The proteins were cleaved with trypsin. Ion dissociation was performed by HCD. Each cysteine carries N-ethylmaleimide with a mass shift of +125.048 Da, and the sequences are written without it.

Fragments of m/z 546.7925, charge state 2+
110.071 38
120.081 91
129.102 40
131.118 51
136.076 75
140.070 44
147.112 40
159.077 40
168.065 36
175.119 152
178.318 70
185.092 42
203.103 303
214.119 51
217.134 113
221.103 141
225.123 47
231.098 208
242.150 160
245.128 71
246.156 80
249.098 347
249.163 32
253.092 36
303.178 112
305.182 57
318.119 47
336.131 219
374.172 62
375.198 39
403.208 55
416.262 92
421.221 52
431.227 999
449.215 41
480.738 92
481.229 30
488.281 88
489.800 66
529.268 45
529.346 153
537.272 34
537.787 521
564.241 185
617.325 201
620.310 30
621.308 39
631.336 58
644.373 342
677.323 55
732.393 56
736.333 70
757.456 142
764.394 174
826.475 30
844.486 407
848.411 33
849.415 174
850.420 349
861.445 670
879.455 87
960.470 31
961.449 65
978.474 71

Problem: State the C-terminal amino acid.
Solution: Arginine (R).

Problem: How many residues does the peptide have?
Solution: 9 amino acid residues.

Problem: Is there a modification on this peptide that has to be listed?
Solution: Yes, as follows: cyclisation to pyroglutamate on the N-terminus.

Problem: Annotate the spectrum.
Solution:
y1 175.119
y2 303.178
y3 416.262
y4 529.346
y5 644.373
y6 757.456
y7 844.486
b2 249.098
b3 336.131
b4 449.215
b5 564.241
b6 677.323
y7-H2O 826.475
b3-H2O 318.119
a2 221.103
a4 421.221
p-H2O++ 537.787
imm(H) 110.071

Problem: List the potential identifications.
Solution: (pyro)-QHSLDLLQR, very strong, 99%